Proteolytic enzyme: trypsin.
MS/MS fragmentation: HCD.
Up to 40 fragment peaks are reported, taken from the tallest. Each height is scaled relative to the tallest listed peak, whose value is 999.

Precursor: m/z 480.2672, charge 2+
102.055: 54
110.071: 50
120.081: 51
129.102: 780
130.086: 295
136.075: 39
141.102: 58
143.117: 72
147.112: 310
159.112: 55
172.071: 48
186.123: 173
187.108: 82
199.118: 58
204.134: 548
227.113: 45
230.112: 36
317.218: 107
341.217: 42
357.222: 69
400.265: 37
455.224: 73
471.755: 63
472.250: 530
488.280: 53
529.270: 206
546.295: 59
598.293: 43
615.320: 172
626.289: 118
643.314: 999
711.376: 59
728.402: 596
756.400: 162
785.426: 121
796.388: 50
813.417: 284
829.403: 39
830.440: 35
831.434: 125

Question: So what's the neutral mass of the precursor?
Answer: 958.520 Da, the result of (m/z minus 1.00728) times 2.

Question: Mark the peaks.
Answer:
  147.112 y1 +K
  204.134 y2 +G
  317.218 y3 +L
  488.280 y5 +GN
  357.222 b3 +RSL
  472.250 b4 +D
  529.270 b5 +G
  643.314 b6 +N
  756.400 b7 +L
  813.417 b8 +G
  129.102 y1-18
  130.086 y1-17
  186.123 y2-18
  187.108 y2-17
  227.113 b2-17
  455.224 b4-17
  626.289 b6-17
  796.388 b8-17
  615.320 a6
  728.402 a7
  785.426 a8
  471.755 precursor-17(2+)
  172.071 GN internal

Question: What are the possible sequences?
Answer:
  RSLDGNLGK | near certain

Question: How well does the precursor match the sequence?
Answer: m/z calculated: 480.2671. Resulting error: +0.3 ppm.

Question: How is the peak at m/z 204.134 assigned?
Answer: The ion y2 gives the peak at m/z 204.134; it corresponds to the last 2 residues (GK), charge 1+.

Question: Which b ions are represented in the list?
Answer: b3, b4, b5, b6, b7 and b8.